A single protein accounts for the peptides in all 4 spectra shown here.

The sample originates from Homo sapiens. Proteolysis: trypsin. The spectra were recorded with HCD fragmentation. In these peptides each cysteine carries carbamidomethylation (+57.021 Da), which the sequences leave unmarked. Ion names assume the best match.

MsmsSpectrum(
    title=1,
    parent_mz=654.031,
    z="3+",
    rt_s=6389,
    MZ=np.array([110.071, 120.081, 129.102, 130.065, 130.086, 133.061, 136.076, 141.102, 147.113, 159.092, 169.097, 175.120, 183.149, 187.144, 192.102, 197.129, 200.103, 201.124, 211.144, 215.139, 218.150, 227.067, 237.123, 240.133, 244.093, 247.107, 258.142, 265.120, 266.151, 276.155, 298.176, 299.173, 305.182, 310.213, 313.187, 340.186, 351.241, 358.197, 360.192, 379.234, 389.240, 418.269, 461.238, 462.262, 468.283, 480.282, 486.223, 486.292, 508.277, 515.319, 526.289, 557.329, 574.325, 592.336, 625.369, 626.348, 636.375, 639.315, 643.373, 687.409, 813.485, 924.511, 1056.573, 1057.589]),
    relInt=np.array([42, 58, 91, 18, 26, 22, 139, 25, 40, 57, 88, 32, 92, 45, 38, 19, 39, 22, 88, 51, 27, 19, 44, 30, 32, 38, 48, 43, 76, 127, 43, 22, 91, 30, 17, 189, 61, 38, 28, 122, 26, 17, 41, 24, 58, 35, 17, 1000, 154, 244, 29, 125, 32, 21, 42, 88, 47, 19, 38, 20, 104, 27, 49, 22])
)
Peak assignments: 129.102 = y1-18, 130.086 = y1-17, 136.076 = imm. Y, 147.113 = y1, 201.124 = y2-17, 218.150 = y2, 237.123 = a2, 247.107 = b2-18, 265.120 = b2, 298.176 = int(PLS), 299.173 = int(QGL), 305.182 = y3, 313.187 = y6-18(2+), 360.192 = b3-18, 418.269 = y4, 461.238 = b4-18, 515.319 = y5, 574.325 = b5-18, 592.336 = b5, 625.369 = y6-18, 626.348 = y6-17, 643.373 = y6, 687.409 = b6-18, 813.485 = y8, 924.511 = y9-17, 1056.573 = y10
Ranked matches:
* YTLTLLAQDQGLQPLSAK	very high

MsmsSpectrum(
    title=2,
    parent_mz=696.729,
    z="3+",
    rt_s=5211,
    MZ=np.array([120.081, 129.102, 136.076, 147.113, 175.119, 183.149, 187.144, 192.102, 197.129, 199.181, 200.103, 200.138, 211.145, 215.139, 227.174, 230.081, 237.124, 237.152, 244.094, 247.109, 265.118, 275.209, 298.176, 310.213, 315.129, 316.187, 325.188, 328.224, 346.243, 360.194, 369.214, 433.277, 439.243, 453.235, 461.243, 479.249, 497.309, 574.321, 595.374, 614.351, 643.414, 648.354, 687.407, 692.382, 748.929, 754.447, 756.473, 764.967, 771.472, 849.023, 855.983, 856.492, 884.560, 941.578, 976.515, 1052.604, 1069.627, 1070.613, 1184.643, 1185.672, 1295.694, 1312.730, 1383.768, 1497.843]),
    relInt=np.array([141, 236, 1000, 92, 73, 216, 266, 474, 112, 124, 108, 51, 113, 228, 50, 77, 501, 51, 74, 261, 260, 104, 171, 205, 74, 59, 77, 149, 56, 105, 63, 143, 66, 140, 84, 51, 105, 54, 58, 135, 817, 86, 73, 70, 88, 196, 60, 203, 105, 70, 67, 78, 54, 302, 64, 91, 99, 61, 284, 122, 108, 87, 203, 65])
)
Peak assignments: 129.102 = y1-18, 136.076 = imm. Y, 147.113 = y1, 183.149 = int(PL-28), 187.144 = int(TL-28), 197.129 = int(TL-18), 199.181 = int(LL-28), 200.103 = int(AQ), 200.138 = int(AK), 211.145 = int(PL), 215.139 = int(TL), 227.174 = int(LL), 237.124 = a2, 244.094 = int(QD), 247.109 = b2-18, 265.118 = b2, 275.209 = y2, 298.176 = int(PLS), 310.213 = int(LTL-18), 315.129 = int(AQD), 316.187 = int(TLT), 328.224 = int(LTL), 346.243 = y3, 360.194 = b3-18, 369.214 = int(PLSA), 433.277 = y4, 461.243 = b4-18, 479.249 = b4, 497.309 = int(PLSAK), 574.321 = b5-18, 643.414 = y6, 648.354 = y12-17(2+), 687.407 = b6-18, 692.382 = y13(2+), 748.929 = y14(2+), 754.447 = y7-17, 771.472 = y7, 855.983 = y16(2+), 856.492 = y16(2+) isotope, 884.560 = y8, 941.578 = y9, 1052.604 = y10-17, 1069.627 = y10, 1184.643 = y11, 1295.694 = y12-17, 1312.730 = y12, 1383.768 = y13
Ranked matches:
* YTLTLLAQDQGLQPLSAKK	very high

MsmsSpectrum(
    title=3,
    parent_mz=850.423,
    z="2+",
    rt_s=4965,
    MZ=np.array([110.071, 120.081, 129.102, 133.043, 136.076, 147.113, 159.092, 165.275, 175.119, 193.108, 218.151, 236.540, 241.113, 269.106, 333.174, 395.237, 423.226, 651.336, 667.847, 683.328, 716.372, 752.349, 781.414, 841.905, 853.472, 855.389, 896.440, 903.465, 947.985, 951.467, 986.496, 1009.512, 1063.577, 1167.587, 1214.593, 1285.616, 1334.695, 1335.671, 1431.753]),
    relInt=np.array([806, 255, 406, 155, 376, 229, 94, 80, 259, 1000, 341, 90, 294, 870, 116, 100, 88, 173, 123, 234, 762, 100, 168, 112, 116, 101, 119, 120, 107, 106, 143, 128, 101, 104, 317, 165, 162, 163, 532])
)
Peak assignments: 110.071 = imm. H, 120.081 = imm. F, 129.102 = y1-18, 147.113 = y1, 218.151 = y2, 241.113 = a2, 269.106 = b2, 333.174 = y3, 423.226 = int(PPEV), 651.336 = int(PPEVLD), 667.847 = y12(2+), 716.372 = y13(2+), 781.414 = y7, 841.905 = p-17(2+), 896.440 = y8, 1009.512 = y9, 1334.695 = y12, 1431.753 = y13
Ranked matches:
* HMPPEVLDTFSIDAK	very high

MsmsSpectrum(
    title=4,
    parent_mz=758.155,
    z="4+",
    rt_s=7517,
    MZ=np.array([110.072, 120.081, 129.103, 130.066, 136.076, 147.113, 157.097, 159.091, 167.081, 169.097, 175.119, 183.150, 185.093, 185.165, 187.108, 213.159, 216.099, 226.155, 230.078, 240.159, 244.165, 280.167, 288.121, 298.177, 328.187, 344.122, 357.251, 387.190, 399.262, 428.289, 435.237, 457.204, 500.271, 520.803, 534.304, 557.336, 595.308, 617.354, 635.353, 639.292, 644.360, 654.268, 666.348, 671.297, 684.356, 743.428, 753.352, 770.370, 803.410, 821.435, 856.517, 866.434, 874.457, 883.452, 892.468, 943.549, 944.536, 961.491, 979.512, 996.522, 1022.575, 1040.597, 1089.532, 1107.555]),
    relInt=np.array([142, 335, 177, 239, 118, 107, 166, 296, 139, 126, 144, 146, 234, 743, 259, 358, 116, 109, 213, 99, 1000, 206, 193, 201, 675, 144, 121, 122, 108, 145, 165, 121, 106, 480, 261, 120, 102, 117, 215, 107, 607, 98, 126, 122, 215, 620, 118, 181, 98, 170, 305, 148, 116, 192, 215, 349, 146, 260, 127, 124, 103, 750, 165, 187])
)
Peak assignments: 110.072 = imm. H, 129.103 = y1-18, 147.113 = y1, 157.097 = int(PS-28), 159.091 = imm. W, 167.081 = int(PS-18), 169.097 = int(VS-18), 185.093 = int(PS), 185.165 = a2, 187.108 = int(VS), 213.159 = b2, 216.099 = int(SQ), 226.155 = y2-18, 230.078 = int(ND), 244.165 = y2, 280.167 = int(IPS-18), 288.121 = int(SEA), 298.177 = int(IPS), 328.187 = b3, 344.122 = int(NDN), 357.251 = y3, 387.190 = int(VSEA), 428.289 = y4, 435.237 = int(PSIH), 457.204 = int(NDNI), 520.803 = y10(2+), 534.304 = int(PSIHV), 557.336 = y5, 635.353 = int(PSIHVT), 639.292 = b6-17, 644.360 = y6, 743.428 = y7, 753.352 = b7-17, 770.370 = b7, 856.517 = y8, 866.434 = b8-17, 883.452 = b8, 943.549 = y9, 1022.575 = y10-18, 1040.597 = y10
Ranked matches:
* VLDVNDNIPSIHVTWASQPSLVSEALPK	very high

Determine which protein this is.
Protocadherin-12 (PCDH12, Q9NPG4).

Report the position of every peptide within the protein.
HMPPEVLDTFSIDAK (286-300), VLDVNDNIPSIHVTWASQPSLVSEALPK (342-369), YTLTLLAQDQGLQPLSAK (426-443), YTLTLLAQDQGLQPLSAKK (426-444).

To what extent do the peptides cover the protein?
Sequence coverage: 62/1184 residues, 5%.